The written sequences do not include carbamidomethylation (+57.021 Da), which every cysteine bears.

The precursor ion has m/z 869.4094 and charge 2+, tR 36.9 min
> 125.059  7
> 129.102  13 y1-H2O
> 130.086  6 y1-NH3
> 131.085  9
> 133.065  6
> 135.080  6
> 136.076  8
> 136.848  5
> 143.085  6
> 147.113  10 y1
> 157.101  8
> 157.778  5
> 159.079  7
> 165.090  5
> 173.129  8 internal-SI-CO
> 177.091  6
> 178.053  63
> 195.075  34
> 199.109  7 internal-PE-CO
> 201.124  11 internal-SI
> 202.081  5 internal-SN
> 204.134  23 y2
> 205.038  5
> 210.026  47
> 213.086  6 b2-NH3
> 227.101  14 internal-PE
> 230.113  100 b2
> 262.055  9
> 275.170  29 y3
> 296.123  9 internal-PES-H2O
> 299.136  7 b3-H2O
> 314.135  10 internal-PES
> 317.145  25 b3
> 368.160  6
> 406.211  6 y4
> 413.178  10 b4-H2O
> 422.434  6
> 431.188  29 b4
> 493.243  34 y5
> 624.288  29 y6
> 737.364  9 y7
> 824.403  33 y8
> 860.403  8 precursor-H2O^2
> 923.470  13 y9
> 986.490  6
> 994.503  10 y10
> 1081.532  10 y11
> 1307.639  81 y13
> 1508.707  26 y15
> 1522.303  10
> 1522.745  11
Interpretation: TQSNPESAVSIMSMAGK
Assignment confidence: 99%
Mods: none
Calculated mass: 1736.8073 Da
Mass error: -1.8 ppm
Intensity explained: 68%
Bond coverage: 14 of 16
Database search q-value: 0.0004
Protein: 26S proteasome non-ATPase regulatory subunit 4 (psmD4, Q553E0)
Protein positions: 41-57

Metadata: The sample was taken from Dictyostelium discoideum. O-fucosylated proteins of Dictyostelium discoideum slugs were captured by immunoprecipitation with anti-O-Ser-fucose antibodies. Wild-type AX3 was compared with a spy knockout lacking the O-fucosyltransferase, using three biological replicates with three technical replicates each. Anti-FOS antibody bead immunoprecipitation from CHAPS lysate, elution with methylfucoside in urea, reduction, alkylation, LysC/trypsin digestion, C18 cleanup; nanoLC 75 min gradient, Q Exactive Plus, stepped HCD, top 20. The proteins had been digested by trypsin. The spectra come from Q Exactive Plus, and fragmentation was by HCD.